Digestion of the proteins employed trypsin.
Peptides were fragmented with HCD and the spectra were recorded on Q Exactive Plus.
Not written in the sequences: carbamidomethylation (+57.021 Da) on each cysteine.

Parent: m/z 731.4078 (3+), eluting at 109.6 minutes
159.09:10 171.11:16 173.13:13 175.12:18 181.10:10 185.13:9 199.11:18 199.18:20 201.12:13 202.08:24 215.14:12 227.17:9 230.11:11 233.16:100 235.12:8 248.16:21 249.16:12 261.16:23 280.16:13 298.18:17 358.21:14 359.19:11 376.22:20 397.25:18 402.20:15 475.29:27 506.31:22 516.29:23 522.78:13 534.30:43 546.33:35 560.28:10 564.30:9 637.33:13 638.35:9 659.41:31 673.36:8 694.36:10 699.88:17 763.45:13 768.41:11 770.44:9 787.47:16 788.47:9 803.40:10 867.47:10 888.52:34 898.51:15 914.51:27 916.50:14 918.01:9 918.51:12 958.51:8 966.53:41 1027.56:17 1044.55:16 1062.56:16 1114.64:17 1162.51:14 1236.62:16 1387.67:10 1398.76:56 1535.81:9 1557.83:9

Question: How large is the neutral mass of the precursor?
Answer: Evaluating 3 × (m/z − 1.00728) gives 2191.202 Da.

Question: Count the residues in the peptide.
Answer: The peptide has 20 residues.

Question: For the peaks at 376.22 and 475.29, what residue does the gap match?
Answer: Observed 99.07, residue mass 99.07, matched to valine (V).

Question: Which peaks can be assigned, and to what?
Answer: y2 at 248.16 | y3 at 376.22 | y4 at 475.29 | y5 at 546.33 | y6 at 659.41 | y7 at 787.47 | y8 at 888.52 | y13 at 1398.76 | y13++ at 699.88 | y14 at 1535.81 | y14++ at 768.41 | y16++ at 867.47 | y17++ at 918.01 | y18++ at 966.53 | b2 at 261.16 | y3-H2O at 358.21 | y3-NH3 at 359.19 | y7-NH3 at 770.44 | a2 at 233.16 | int(AV) at 171.11 | int(TV-CO) at 173.13 | int(PT-H2O) at 181.10 | int(LA) at 185.13 | int(PT) at 199.11 | int(TV) at 201.12 | int(QT) at 230.11 | int(HP) at 235.12 | int(PTV-H2O) at 280.16 | int(PTV) at 298.18 | int(PTVV) at 397.25 | int(PTVVH) at 534.30 | y17++ isotope at 918.51

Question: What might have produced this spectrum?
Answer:
* FLPTVVHPGDLQTQLAVQTK (secure)